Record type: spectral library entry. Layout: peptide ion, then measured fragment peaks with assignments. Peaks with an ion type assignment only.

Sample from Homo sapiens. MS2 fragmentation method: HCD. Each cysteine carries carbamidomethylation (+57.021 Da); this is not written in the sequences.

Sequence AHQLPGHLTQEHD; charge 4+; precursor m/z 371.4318
	337.162 [999] <b3>
	209.103 [742] <b2>
	110.072 [489] <imm. H>
	271.104 [262] <y2>
	517.239 [231] <y9^2>
	629.253 [229] <y5>
	292.140 [209] <int(PGH)>
	319.152 [191] <b3-H2O>
	195.088 [153] <int(GH)>
	742.336 [149] <y6>
	320.133 [129] <b3-NH3>
	405.224 [117] <int(LPGH)>
	440.202 [105] <y7^2>
	450.247 [96] <b4>
	251.150 [86] <int(HL)>
	382.136 [84] <y3-H2O>
	191.092 [83] <b2-H2O>
	511.178 [83] <y4-NH3>
	249.098 [78] <int(EH-H2O)>
	400.148 [70] <y3>
	508.234 [58] <y9-H2O^2>
	468.713 [55] <y8^2>
	508.729 [55] <y9-NH3^2>
	267.108 [50] <int(EH)>
	253.094 [47] <y2-H2O>
	724.325 [47] <y6-H2O>
	181.109 [44] <a2>
	223.155 [43] <int(HL-CO)>
	725.317 [37] <y6-NH3>
	266.124 [35] <int(HQ)>
	510.194 [35] <y4-H2O>
	308.173 [35] <int(GHL)>
	496.216 [35] <int(TQEH)>
	167.093 [32] <int(GH-CO)>
Estimated confidence: firm